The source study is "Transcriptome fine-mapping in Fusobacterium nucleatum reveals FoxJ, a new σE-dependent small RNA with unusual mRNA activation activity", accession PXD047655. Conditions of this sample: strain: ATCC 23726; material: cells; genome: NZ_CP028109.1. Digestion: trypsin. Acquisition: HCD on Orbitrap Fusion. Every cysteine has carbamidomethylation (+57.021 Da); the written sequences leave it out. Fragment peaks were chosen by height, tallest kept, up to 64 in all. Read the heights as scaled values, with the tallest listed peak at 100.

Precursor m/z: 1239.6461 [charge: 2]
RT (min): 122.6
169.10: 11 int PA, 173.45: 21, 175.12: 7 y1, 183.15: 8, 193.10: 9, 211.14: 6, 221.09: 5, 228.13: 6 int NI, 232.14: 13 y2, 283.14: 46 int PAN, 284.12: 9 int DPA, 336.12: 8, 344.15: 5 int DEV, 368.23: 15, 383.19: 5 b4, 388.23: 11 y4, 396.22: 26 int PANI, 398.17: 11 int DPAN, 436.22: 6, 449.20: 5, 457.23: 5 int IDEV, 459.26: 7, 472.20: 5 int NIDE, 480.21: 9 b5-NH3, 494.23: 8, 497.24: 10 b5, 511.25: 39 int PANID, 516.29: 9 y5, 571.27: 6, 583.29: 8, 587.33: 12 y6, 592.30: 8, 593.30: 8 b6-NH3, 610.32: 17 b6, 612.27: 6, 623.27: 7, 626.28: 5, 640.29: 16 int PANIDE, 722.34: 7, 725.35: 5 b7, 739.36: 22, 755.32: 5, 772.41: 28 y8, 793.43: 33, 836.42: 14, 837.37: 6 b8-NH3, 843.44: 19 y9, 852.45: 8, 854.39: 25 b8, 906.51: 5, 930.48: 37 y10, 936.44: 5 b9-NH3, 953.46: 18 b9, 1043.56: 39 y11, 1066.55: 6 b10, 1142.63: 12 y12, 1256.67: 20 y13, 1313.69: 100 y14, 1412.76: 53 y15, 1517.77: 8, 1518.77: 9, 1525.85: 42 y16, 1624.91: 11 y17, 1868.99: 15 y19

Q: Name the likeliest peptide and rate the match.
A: VDPANIDEVIVGNVLSAGQAQGVGR
Posterior probability: 0.99

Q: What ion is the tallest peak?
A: The peak at m/z 1313.69 is assigned to y14, which represents the last 14 residues (GNVLSAGQAQGVGR), charge 1+.

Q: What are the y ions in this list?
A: y1, y2, y4, y5, y6, y8, y9, y10, y11, y12, y13, y14, y15, y16, y17 and y19.

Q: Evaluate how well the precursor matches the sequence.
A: m/z calculated: 1239.6510. Resulting error: -3.9 ppm.

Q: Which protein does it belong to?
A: Acetyl-CoA C-acetyltransferase (atoB, D5RE94), residues 43 to 67.